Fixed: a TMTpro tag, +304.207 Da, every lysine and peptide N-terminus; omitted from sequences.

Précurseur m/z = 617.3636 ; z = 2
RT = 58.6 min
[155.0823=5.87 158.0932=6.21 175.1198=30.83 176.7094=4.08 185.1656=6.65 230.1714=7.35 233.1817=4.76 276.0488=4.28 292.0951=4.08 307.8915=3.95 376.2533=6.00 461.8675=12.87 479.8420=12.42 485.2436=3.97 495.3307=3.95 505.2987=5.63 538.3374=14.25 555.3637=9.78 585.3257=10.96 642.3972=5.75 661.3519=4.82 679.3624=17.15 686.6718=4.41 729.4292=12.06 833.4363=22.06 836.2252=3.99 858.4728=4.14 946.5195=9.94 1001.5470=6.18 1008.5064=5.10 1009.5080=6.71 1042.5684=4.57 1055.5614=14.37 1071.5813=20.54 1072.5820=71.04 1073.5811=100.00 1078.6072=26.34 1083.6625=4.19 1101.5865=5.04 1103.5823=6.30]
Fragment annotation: y1 = 175.1198, b6 = 833.4363, b4 = 679.3624, y5-NH3 = 538.3374, y7 = 729.4292, b7 = 946.5195, y5 = 555.3637, y1-NH3 = 158.0932, b1 = 376.2533, y6 = 642.3972, b2 = 505.2987, b4-H2O = 661.3519, y8 = 858.4728
Sequence: AESSPGLLR
P(correct): 0.99
Mass error: +6.2 ppm; Share of listed intensity explained: 29%; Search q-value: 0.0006; Source protein: Retinoic acid-induced protein 1 (Rai1, Q61818); Protein positions: 1239-1247; Taxon: Mus musculus

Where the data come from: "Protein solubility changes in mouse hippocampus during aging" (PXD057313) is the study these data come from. Species: Mus musculus. The study examines how protein solubility changes in the mouse hippocampus during aging, profiling soluble and insoluble protein fractions. Samples from different ages and fractions were labelled with 18-plex TMT, pooled, and fractionated by basic pH reverse phase chromatography, so each run holds all conditions. The sample: run type: fraction series; material: hippocampus; fraction: 34. The digest was prepared with trypsin. Acquisition: HCD on Orbitrap Exploris 480.